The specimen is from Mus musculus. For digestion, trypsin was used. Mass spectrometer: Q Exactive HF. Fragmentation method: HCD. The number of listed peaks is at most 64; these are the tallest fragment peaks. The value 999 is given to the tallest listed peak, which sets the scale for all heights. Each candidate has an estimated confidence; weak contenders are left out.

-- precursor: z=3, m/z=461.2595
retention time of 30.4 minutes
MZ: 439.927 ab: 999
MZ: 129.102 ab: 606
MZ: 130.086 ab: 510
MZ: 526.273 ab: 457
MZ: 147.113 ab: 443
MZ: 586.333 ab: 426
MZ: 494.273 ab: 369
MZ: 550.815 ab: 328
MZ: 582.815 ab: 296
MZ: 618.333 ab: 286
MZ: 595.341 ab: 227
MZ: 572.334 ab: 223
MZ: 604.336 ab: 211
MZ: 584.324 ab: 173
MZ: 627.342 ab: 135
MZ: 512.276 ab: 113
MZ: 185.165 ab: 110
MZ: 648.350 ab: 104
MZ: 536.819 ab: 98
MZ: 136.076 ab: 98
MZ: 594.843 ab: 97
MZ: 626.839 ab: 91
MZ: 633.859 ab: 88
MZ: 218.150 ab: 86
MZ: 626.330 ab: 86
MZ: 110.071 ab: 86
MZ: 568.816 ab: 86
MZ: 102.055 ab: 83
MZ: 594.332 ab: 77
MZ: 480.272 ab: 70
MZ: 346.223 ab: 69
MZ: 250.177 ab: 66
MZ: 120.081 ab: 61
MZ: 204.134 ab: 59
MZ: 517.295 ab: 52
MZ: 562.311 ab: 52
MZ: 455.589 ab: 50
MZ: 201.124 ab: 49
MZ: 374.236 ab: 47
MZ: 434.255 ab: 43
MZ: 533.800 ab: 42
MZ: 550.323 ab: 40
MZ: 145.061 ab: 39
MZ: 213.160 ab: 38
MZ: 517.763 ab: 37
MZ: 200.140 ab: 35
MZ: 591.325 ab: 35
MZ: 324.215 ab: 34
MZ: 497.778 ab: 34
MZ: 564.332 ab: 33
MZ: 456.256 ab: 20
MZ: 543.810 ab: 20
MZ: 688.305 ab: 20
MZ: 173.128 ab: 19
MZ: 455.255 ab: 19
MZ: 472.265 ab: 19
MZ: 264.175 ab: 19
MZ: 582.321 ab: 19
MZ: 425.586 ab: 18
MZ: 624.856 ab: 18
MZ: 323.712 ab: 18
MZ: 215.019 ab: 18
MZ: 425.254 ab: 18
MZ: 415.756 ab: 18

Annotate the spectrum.
147.113 [y1]; 218.150 [y2]; 584.324 [y9^2]; 264.175 [b4^2]; 526.273 [b8^2]; 582.815 [b9^2]; 618.333 [b10^2]; 129.102 [y1-H2O]; 130.086 [y1-NH3]; 200.140 [y2-H2O]; 201.124 [y2-NH3]; 626.330 [y10-NH3^2]; 517.763 [b8-NH3^2]; 439.927 [prec-CH4SO^3]; 455.255 [prec-H2O^3]; 455.589 [prec-NH3^3]; 102.055 [immonium E]; 120.081 [immonium F]

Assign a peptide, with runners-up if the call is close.
ITRRFTM(+15.99)ELAK
Posterior probability: 99%

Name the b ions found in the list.
b4, b8, b9 and b10.

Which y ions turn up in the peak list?
y1, y2 and y9.